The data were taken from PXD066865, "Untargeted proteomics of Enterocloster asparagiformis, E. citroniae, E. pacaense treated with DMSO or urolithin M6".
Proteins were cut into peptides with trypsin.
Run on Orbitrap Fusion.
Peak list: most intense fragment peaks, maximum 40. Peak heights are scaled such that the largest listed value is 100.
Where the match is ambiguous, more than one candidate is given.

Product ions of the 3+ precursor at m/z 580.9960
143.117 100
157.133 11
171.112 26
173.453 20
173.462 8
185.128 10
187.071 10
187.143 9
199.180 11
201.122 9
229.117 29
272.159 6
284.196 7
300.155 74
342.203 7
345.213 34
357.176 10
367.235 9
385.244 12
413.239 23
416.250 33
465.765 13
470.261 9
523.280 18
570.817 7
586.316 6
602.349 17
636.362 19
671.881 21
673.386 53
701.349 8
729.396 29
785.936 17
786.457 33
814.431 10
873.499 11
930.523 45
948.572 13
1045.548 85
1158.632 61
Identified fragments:
345.213  y3
416.250  y4
602.349  y5
673.386  y6
873.499  y8
930.523  y9
465.765  y9++
1045.548  y10
523.280  y10++
1158.632  y11
636.362  y12++
671.881  y13++
729.396  y14++
785.936  y15++
171.112  b2
284.196  b3
470.261  b5
570.817  y11-H2O++
143.117  a2
157.133  internal-AI-CO
185.128  internal-AI
187.071  internal-DA
201.122  internal-SI
229.117  internal-ID
272.159  internal-SIA
300.155  internal-IDA
342.203  internal-IID
413.239  internal-IIDA
Best hit: GIIDAILDGSIAK[Carboxymethyl]APTK
How sure: likely